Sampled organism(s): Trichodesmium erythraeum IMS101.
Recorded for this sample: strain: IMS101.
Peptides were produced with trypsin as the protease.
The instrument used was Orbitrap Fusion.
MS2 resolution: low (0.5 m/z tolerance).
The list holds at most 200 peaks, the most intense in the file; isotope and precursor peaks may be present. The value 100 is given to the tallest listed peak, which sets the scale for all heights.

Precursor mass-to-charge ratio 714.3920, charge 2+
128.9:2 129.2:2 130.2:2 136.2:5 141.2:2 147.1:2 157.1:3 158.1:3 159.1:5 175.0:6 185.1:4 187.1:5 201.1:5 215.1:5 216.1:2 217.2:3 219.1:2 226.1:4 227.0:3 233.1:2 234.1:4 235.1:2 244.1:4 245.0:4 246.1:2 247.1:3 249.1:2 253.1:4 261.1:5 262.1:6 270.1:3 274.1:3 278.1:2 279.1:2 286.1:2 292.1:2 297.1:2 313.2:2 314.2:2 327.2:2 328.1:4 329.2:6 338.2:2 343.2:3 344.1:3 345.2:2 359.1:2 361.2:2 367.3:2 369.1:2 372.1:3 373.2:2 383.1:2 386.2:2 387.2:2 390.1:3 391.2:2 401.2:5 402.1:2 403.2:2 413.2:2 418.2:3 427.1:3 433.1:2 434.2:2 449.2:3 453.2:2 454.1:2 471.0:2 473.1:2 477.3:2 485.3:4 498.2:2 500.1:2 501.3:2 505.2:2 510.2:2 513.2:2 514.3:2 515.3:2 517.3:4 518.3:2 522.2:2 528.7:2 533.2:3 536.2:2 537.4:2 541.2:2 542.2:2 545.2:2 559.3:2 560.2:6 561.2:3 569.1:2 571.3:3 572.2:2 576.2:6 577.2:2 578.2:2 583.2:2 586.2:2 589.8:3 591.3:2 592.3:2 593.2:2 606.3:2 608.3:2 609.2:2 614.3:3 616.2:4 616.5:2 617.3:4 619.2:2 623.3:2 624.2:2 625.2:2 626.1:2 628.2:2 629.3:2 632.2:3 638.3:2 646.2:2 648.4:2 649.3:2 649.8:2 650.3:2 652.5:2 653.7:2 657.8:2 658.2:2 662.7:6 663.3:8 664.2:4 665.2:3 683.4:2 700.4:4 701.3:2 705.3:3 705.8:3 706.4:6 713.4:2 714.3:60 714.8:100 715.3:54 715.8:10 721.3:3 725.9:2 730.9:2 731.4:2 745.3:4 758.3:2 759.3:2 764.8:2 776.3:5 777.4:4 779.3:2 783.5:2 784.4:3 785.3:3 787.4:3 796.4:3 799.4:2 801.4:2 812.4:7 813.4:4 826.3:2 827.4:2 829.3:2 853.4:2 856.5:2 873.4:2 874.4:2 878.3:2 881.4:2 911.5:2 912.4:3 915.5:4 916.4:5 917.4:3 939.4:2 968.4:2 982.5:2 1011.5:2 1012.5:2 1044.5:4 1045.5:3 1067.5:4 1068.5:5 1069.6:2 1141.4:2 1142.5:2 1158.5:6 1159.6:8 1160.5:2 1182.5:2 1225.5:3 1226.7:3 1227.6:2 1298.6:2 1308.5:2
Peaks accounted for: y1+ (175.0) | y2+ (361.2) | y3+ (418.2) | y4+ (517.3) | y5+ (616.2) | y6+ (745.3) | y8+ (915.5) | y9+ (1044.5) | y10+ (1158.5) | b2+ (270.1) | b4+ (513.2) | b6+ (683.4) | b7+ (812.4) | b8+ (911.5) | b10+ (1067.5) | a5+ (542.2) | precursor-H2O++ (705.3) | immonium W (159.1) | y4+ isotope (518.3) | b7+ isotope (813.4) | y9+ isotope (1045.5)
Best hit: IRNEGLEVVGWR 99%
Mods: none; Calculated mass: 1426.7681 Da; Error: +0.9 ppm; Intensity explained: 10%; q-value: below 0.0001; Taxon: Trichodesmium erythraeum; Precursor neutral mass: 1426.769 Da; Residues the ladder does not order: I1-R2, G5-L6